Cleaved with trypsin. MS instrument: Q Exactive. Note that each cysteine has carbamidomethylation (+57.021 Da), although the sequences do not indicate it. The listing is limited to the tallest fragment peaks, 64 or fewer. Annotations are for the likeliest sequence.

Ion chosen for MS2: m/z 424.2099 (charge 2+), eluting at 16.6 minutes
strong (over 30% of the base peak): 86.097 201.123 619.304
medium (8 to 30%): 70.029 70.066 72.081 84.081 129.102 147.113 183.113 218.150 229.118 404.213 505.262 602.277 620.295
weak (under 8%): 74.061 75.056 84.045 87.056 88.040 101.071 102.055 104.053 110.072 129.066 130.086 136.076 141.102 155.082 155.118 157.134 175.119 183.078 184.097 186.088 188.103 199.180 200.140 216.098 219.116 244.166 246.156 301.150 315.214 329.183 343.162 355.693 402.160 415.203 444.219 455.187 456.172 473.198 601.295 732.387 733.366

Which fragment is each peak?
mz,ion
74.061,imm T
84.045,imm E-H2O
84.081,imm K-NH3
86.097,imm L/I
87.056,imm N
88.040,a1
102.055,imm E
129.102,y1-H2O
130.086,y1-NH3
147.113,y1
188.103,int(NT-CO)
200.140,y2-H2O
201.123,a2
216.098,int(NT)
218.150,y2
229.118,b2
301.150,y6-H2O 2+
329.183,y3-H2O
343.162,b3
402.160,int(NTGE)
404.213,y4
415.203,precursor-H2O 2+
505.262,y5
601.295,y6-H2O
602.277,y6-NH3
619.304,y6
732.387,y7

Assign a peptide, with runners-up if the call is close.
DLNTGEAK
ID confidence: 99%

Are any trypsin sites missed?
No missed cleavages.